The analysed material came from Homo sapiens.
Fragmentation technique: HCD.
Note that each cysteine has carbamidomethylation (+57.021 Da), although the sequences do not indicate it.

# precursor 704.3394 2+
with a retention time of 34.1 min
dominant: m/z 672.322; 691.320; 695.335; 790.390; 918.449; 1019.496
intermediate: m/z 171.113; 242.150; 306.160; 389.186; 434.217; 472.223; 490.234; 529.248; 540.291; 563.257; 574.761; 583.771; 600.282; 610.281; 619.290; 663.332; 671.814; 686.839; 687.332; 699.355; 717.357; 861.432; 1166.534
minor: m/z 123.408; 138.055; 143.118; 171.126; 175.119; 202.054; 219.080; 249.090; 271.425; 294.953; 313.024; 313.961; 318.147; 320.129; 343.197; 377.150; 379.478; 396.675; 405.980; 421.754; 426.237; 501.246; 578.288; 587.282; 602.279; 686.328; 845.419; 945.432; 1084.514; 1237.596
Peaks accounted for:
- 143.12: a_2
- 171.11: b_2
- 175.12: y_1
- 219.08: AM[Oxidation] internal
- 242.15: b_3
- 249.09: M[Oxidation]T internal
- 306.16: y_2
- 320.13: AM[Oxidation]T internal
- 377.15: AM[Oxidation]TG internal
- 389.19: b_4
- 426.24: b_5-CH4SO
- 434.22: y_3
- 472.22: b_5-H2O
- 490.23: b_5
- 501.25: y_9-H2O++
- 529.25: b_6-H2O
- 563.26: y_4
- 574.76: y_10-H2O++
- 583.77: y_10++
- 600.28: b_7-H2O
- 610.28: y_11-H2O++
- 619.29: y_11++
- 691.32: y_5
- 695.34: precursor-H2O++
- 699.36: b_8-H2O
- 717.36: b_8
- 790.39: y_6
- 845.42: b_9
- 861.43: y_7
- 918.45: y_8
- 1019.50: y_9
- 1084.51: b_11-H2O
- 1166.53: y_10
Proposed peptides:
1) GLAM[Oxidation]TGAVQEQMR (0.99)
Modified residues: oxidation on M4
Precursor error: -0.3 ppm
Matched intensity: 74%
Backbone bonds with an ion: 11 of 12
Taxon: Homo sapiens
Precursor neutral mass: 1406.664 Da